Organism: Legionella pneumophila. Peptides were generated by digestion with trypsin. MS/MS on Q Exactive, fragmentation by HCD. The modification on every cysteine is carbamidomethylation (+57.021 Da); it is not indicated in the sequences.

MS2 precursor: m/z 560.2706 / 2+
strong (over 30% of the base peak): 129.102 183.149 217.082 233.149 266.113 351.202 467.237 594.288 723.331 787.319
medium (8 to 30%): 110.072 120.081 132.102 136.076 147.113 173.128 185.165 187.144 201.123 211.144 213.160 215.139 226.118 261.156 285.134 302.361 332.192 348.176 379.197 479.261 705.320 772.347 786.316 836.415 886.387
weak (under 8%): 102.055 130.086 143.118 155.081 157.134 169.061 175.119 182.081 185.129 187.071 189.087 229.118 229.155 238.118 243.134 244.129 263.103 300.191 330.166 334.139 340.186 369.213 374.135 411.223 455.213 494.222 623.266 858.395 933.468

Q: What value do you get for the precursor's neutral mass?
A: 1118.527 Da, calculated as (m/z − 1.00728) × 2.

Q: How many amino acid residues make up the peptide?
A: It contains 10 residues.

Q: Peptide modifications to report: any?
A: The answer is no.

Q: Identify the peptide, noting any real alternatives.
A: EGPIEDFANK, high

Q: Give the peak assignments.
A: 147.113 y(1), 261.156 y(2), 332.192 y(3), 479.261 y(4), 594.288 y(5), 723.331 y(6), 836.415 y(7), 933.468 y(8), 467.237 y(8)²⁺, 187.071 b(2), 129.102 y(1)-H2O, 130.086 y(1)-NH3, 244.129 y(2)-NH3, 705.320 y(6)-H2O, 169.061 b(2)-H2O, 266.113 b(3)-H2O, 379.197 b(4)-H2O, 623.266 b(6)-H2O, 102.055 a(1), 155.081 internal GP, 183.149 internal PI-CO, 211.144 internal PI, 215.139 internal IE-CO, 243.134 internal IE, 263.103 internal DF, 334.139 internal DFA, 340.186 internal PIE, 455.213 internal PIED, 120.081 imm F

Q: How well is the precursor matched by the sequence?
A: Error in ppm: +2.0 (calculated m/z 560.2695).